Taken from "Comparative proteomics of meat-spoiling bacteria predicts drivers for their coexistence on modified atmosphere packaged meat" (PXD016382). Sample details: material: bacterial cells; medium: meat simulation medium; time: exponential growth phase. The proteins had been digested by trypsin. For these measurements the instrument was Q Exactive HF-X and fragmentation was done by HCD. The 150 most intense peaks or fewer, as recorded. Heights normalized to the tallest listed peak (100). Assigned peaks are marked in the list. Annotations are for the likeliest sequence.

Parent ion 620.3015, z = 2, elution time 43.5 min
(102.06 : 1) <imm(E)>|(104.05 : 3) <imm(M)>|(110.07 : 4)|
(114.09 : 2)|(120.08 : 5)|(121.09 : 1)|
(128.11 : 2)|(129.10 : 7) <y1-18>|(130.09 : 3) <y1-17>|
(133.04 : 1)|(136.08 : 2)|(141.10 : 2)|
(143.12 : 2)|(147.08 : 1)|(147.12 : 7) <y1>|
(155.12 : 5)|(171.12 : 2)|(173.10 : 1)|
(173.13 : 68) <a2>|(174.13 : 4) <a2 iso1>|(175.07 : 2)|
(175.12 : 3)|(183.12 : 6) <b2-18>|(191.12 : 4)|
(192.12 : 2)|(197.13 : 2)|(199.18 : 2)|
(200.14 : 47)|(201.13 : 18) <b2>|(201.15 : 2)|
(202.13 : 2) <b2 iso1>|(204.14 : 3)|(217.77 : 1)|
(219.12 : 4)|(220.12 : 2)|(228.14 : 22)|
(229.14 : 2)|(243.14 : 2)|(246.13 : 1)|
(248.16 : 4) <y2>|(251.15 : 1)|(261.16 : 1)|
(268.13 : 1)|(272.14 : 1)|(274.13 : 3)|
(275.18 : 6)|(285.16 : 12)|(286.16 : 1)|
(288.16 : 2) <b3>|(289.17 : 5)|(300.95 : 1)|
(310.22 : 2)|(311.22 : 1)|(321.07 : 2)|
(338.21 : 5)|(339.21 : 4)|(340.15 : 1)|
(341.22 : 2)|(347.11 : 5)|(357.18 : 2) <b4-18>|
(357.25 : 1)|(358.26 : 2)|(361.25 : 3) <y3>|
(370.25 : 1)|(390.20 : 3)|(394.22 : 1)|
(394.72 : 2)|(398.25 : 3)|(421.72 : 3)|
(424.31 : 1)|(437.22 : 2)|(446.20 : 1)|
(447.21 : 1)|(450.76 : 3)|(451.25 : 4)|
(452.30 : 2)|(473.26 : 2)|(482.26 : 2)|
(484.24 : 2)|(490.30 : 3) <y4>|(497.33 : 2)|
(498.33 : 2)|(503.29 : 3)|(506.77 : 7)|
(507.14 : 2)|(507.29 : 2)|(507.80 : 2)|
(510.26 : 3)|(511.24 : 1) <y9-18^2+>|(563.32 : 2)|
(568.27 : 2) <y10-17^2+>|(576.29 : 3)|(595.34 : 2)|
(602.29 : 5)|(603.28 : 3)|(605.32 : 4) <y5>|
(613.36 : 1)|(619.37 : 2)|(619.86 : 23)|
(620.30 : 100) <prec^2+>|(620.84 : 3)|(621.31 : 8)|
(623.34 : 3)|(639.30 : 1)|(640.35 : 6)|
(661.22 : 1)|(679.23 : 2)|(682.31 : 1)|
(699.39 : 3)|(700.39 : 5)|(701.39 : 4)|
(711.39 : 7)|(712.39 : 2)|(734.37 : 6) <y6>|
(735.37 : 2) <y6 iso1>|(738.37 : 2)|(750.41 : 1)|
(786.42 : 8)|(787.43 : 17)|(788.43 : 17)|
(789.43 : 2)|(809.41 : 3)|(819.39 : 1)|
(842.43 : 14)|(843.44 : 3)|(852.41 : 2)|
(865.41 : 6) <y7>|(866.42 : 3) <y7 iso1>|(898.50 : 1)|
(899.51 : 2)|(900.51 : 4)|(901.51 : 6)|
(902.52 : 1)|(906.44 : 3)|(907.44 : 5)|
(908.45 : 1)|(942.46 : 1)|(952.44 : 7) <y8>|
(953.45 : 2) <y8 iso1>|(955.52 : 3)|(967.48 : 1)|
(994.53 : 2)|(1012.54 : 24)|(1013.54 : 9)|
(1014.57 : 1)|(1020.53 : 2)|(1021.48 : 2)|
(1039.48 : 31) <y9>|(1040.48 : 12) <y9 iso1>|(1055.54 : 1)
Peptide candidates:
1. SISSMEDEITK (99%)
PTMs: none
Elemental formula: C50H86N12O22S
Calculated monoisotopic mass: 1238.5700 Da
Precursor error: +14.8 ppm
Matched intensity: 39%
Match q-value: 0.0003
Residues whose order the peaks leave open: S1-I2
Probably co-isolated: NIGIMAHIDAGK (2+, m/z 620.34): y2 204.14; b2 228.14; y3 275.18; b3 285.16; y4 390.20; b4 398.25; y5 503.29; y6 640.35; y7 711.39; y8 842.43; y9 955.52; y10 1012.54